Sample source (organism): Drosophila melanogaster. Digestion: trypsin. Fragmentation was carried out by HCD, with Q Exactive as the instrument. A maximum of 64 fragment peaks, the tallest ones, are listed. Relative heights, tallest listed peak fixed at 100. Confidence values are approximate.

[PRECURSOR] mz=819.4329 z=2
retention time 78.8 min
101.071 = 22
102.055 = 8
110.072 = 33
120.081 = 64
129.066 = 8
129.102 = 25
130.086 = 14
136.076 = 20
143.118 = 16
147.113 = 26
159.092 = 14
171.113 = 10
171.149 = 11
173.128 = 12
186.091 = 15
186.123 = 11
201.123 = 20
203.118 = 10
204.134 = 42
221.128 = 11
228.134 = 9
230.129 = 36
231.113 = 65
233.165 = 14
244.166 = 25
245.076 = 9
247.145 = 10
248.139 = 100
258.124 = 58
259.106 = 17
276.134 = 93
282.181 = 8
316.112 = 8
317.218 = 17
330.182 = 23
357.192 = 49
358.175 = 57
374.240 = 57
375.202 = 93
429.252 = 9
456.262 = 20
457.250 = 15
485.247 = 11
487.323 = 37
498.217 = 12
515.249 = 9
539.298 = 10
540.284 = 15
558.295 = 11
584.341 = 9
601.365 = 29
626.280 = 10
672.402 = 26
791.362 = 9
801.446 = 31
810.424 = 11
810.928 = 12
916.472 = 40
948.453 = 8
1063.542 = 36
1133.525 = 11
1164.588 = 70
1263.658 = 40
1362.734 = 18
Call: QFVVTFDEANLGLGK [99%]
Modified residues: none
Chemical formula: C75H116N18O23
Precursor error: +3.2 ppm
Share of listed intensity explained: 76%
Bonds covered: 13 of 14
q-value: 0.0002
From protein: Nuclear RNA export factor 2 (nxf2, Q9VV73)
Position in protein: 730-744
Species: Drosophila melanogaster
Measured neutral mass: 1636.851 Da
Order not fixed by the main ion series: Q1-F2
Assignments: 147.113 y1+ | 204.134 y2+ | 317.218 y3+ | 374.240 y4+ | 487.323 y5+ | 601.365 y6+ | 672.402 y7+ | 801.446 y8+ | 916.472 y9+ | 1063.542 y10+ | 1164.588 y11+ | 1263.658 y12+ | 1362.734 y13+ | 276.134 b2+ | 375.202 b3+ | 129.102 y1-H2O+ | 130.086 y1-NH3+ | 186.123 y2-H2O+ | 584.341 y6-NH3+ | 258.124 b2-H2O+ | 259.106 b2-NH3+ | 357.192 b3-H2O+ | 358.175 b3-NH3+ | 456.262 b4-H2O+ | 558.295 b5-NH3+ | 948.453 b8-H2O+ | 1133.525 b10-H2O+ | 101.071 a1+ | 248.139 a2+ | 810.424 p-H2O++ | 143.118 internal-LG-CO | 171.113 internal-LG | 173.128 internal-VT-CO | 201.123 internal-VT | 228.134 internal-NL | 245.076 internal-DE | 247.145 internal-FV | 316.112 internal-DEA | 102.055 immonium E | 120.081 immonium F | 810.928 p-H2O++ M+1